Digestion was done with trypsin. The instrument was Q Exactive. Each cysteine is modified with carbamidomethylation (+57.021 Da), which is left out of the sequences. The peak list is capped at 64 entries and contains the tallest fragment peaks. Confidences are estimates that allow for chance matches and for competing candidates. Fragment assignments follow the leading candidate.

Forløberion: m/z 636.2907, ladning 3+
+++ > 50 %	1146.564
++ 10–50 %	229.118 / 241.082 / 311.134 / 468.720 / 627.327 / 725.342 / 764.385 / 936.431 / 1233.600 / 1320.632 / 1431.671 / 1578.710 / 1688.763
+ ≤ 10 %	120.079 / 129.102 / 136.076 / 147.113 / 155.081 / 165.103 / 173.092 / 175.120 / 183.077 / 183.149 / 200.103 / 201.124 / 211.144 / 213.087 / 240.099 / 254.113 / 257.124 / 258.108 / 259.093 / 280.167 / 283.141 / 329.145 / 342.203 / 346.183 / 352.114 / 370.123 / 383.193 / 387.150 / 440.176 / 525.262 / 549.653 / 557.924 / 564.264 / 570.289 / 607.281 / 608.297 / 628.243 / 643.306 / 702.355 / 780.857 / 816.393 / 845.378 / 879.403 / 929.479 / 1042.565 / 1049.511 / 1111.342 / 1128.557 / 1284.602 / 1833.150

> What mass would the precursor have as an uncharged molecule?
Neutral mass: 1905.850 Da; formula: (m/z − 1.00728) × 3.

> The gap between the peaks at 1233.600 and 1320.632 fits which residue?
Difference 87.032, in line with serine (S) (residue mass 87.032).

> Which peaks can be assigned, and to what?
175.12 y1, 627.33 y5, 764.39 y6, 879.40 y7, 936.43 y8, 468.72 y8²⁺, 1049.51 y9, 525.26 y9²⁺, 1146.56 y10, 1233.60 y11, 1320.63 y12, 725.34 y13²⁺, 1578.71 y14, 329.15 b3, 1128.56 y10-H2O, 608.30 y11-H2O²⁺, 1431.67 y13-H2O, 780.86 y14-H2O²⁺, 1688.76 y15-H2O, 845.38 y15-NH3²⁺, 183.08 b2-H2O, 311.13 b3-H2O, 440.18 b4-H2O, 173.09 a2, 183.15 internal PI-CO, 200.10 internal AQ, 211.14 internal PI, 240.10 internal QE-H2O, 241.08 internal EE-H2O, 258.11 internal QE, 259.09 internal EE, 383.19 internal PIGD, 387.15 internal QEE, 120.08 imm. F

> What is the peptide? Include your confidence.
{"EAQEESSPIGDHGTFFR": "98%"}
Likely interfering peptide: VEILNNELGNR (2+), giving 229.12 b2, 342.20 b3, 346.18 y3, 702.36 y6, 816.39 y7, 929.48 y8, 1042.57 y9